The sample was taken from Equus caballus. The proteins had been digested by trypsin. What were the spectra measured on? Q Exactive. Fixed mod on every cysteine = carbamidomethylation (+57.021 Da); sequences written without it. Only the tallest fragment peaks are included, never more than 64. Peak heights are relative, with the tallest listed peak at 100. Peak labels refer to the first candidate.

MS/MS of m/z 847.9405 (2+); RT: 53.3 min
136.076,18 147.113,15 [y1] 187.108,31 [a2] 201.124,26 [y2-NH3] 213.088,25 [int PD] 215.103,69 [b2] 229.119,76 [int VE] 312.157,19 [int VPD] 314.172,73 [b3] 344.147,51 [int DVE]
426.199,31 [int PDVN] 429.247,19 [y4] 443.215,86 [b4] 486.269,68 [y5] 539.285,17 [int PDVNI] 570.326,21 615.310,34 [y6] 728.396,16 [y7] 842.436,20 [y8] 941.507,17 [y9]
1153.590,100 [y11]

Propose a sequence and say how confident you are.
VDVEVPDVNIEGPNAK (0.99)

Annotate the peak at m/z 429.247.
mz=429.247; ion=y4; description=the last 4 residues (PNAK), charge 1+

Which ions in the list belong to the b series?
b2, b3 and b4.

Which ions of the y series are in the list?
y1, y4, y5, y6, y7, y8, y9 and y11.

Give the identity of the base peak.
m/z 1153.590 is labelled y11, which refers to the last 11 residues (PDVNIEGPNAK), charge 1+.